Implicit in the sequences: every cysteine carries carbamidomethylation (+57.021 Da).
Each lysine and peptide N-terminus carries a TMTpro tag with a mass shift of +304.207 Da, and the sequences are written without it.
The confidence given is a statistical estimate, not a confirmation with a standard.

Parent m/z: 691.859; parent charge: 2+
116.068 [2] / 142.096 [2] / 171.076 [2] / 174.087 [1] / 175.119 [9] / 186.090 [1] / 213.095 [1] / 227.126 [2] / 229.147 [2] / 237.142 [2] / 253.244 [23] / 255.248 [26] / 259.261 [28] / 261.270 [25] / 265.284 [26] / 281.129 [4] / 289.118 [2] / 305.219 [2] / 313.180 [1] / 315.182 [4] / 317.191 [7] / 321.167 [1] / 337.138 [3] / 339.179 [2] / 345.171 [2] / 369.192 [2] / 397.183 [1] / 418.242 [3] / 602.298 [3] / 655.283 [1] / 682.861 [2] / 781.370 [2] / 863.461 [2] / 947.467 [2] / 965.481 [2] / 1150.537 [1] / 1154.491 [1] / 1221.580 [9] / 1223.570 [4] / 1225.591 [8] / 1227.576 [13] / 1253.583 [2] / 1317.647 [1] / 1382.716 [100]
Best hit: SQGTSAEGSVR (60%)
Peak identities: 175.12 -> y1 | 418.24 -> y4 | 965.48 -> b7 | 947.47 -> b7-H2O | 682.86 -> parent-H2O^2+ | 1382.72 -> parent

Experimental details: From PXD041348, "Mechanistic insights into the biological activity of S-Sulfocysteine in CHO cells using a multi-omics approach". The origin of the sample is Cricetulus griseus. Proteolysis: trypsin. The instrument used was timsTOF Pro.